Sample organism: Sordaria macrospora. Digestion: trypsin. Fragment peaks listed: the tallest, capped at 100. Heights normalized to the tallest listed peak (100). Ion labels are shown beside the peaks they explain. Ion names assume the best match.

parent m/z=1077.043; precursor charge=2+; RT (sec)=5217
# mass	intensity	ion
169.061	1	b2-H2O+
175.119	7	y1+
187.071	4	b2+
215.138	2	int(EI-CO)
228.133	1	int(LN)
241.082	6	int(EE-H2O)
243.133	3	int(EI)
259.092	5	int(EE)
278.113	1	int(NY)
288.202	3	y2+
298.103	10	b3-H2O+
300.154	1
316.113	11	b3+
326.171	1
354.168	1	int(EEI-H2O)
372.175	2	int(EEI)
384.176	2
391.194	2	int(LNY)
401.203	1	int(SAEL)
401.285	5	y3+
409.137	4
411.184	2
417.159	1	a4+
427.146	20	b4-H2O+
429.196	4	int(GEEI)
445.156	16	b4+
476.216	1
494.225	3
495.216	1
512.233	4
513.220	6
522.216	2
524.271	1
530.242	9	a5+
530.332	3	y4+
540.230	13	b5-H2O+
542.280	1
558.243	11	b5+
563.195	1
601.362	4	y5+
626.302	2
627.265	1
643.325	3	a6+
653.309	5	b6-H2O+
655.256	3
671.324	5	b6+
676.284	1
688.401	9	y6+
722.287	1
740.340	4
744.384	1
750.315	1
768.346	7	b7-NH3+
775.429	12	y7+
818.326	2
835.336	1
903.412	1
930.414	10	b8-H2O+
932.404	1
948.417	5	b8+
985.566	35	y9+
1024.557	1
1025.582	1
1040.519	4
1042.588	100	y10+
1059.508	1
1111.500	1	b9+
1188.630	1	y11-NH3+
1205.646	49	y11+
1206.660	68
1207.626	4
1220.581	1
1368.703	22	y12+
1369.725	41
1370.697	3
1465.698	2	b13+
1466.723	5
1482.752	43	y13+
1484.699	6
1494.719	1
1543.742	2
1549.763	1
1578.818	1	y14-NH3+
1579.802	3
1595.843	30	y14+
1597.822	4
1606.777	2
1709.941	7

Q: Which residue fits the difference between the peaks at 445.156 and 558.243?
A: The spacing comes out at 113.087. That corresponds to leucine or isoleucine (L/I), residue mass 113.084.

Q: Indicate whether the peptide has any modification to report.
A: None to report.

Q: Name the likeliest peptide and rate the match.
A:
1. EGEEILNYYGPLSSAELLR (confidence 0.99)